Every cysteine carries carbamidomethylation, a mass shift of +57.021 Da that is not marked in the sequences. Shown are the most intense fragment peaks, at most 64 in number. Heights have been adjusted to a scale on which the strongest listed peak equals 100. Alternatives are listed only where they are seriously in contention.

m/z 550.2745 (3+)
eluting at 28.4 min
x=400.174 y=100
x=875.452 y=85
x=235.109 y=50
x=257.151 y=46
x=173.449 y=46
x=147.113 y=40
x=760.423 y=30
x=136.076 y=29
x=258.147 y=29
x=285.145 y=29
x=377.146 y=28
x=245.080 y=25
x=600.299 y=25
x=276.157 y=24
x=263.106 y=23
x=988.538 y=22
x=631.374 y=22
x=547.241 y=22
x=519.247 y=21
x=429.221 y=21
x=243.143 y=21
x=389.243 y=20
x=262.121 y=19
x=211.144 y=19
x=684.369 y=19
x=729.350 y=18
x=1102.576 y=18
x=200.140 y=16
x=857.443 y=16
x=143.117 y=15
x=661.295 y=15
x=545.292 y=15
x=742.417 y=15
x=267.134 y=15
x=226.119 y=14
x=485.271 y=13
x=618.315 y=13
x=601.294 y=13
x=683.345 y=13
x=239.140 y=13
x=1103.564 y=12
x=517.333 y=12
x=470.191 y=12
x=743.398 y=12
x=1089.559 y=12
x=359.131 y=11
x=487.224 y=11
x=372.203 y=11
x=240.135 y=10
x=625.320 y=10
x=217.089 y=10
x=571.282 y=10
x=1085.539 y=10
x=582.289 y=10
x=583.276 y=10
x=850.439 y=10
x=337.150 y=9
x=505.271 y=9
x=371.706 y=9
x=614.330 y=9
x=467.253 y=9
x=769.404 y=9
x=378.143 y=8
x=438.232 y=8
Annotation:
m/z 147.113: y1
m/z 235.109: DF-28 internal
m/z 245.080: ED internal
m/z 257.151: a2
m/z 258.147: y2-18
m/z 262.121: FN internal
m/z 263.106: DF internal
m/z 267.134: b2-18
m/z 276.157: y2
m/z 285.145: b2
m/z 371.706: y6-18(2+)
m/z 372.203: y6-17(2+)
m/z 377.146: DFN internal
m/z 389.243: y3
m/z 400.174: b3
m/z 429.221: y7-18(2+)
m/z 438.232: y7(2+)
m/z 485.271: ENKI internal
m/z 517.333: y4
m/z 519.247: a4
m/z 547.241: b4
m/z 625.320: y10(2+)
m/z 631.374: y5
m/z 661.295: b5
m/z 742.417: y6-18
m/z 743.398: y6-17
m/z 760.423: y6
m/z 857.443: y7-18
m/z 875.452: y7
m/z 988.538: y8
m/z 1085.539: y9-17
m/z 1102.576: y9
Proposed peptides: {"(+42.01)-LEDFNIDENKIEK": "strong"}
Modified residues: acetylation on the N-terminus | Elemental formula: C72H113N17O27 | Calculated mass: 1647.7992 Da | Mass error: +1.5 ppm | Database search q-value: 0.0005 | Protein's organism: Fusobacterium nucleatum | Neutral mass: 1647.802 Da | Order not shown by the fragments: L1-E2

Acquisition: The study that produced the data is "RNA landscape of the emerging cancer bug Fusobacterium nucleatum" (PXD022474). Sample origin: Fusobacterium nucleatum subsp. nucleatum ATCC 23726. Sample details: strain: ATCC 23726. Proteins were digested with trypsin. Fragment spectra were generated by HCD and measured on Orbitrap Fusion.